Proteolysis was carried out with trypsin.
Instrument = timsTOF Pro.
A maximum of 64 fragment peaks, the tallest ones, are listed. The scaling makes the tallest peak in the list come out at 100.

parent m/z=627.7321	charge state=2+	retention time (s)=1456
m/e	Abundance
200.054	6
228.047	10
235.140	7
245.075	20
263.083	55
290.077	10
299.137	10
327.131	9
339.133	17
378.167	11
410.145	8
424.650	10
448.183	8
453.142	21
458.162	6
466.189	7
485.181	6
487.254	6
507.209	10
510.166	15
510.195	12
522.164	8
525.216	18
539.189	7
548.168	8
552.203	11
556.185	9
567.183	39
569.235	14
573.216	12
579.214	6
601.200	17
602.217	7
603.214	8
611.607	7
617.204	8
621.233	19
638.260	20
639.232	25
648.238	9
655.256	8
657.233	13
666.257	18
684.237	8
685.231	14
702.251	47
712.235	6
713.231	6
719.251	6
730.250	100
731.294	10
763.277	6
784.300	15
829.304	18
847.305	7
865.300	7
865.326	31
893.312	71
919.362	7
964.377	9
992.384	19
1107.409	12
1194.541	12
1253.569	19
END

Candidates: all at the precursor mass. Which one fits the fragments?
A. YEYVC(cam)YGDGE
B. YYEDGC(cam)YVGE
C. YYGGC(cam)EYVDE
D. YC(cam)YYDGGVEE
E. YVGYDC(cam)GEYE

(C)
b and y ions that find a matching peak: 1 for A, 2 for B, 8 for C, 1 for D and 1 for E.

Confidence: high
Assignments:
| m/z | ion |
|---|---|
| 263.083 | y2 +DE |
| 525.216 | y4 +YV |
| 327.131 | b2 +YY |
| 601.200 | b5 +GGC(cam) |
| 730.250 | b6 +E |
| 893.312 | b7 +Y |
| 992.384 | b8 +V |
| 1107.409 | b9 +D |
| 245.075 | y2-H2O |
| 507.209 | y4-H2O |
| 712.235 | b6-H2O |
| 299.137 | a2 |
| 702.251 | a6 |
| 964.377 | a8 |
| 378.167 | int(YVD) |
| 453.142 | int(C(cam)EY) |
| 510.166 | int(GC(cam)EY) |